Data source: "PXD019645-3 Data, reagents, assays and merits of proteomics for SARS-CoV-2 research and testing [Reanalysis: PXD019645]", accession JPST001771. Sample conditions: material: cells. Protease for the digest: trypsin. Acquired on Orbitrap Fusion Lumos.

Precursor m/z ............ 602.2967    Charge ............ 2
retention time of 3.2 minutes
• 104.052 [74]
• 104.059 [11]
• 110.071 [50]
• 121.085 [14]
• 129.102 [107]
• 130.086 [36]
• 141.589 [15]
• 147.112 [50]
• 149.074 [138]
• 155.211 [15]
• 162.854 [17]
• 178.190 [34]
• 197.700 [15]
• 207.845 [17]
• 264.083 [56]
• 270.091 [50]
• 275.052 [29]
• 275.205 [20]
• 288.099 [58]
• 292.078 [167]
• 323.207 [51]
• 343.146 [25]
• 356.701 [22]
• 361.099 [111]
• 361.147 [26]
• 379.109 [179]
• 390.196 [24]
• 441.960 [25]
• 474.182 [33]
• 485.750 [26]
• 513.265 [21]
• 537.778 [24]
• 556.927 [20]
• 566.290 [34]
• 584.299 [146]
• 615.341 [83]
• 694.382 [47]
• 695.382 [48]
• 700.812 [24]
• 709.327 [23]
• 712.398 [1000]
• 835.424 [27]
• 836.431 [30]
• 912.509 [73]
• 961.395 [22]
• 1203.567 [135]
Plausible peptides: {"MC(cam)SIPPKNEK": "confident, 99%"}
Mods: carbamidomethylation on C2; Formula: C50H86N14O16S2; Monoisotopic mass: 1202.5788 Da; Precursor error: +0.1 ppm; Matched intensity: 66%; Cleavages seen: 6 of 9; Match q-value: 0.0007; Neutral mass: 1202.579 Da
Fragment assignments:
  104.052 immonium M
  129.102 y1-H2O
  130.086 y1-NH3
  147.112 y1
  264.083 a2
  292.078 b2
  323.207 int PPK
  356.701 y6++
  361.099 b3-H2O
  379.109 b3
  390.196 y3
  474.182 b4-H2O
  566.290 int PPKNE
  615.341 y5
  694.382 y6-H2O
  712.398 y6
  912.509 y8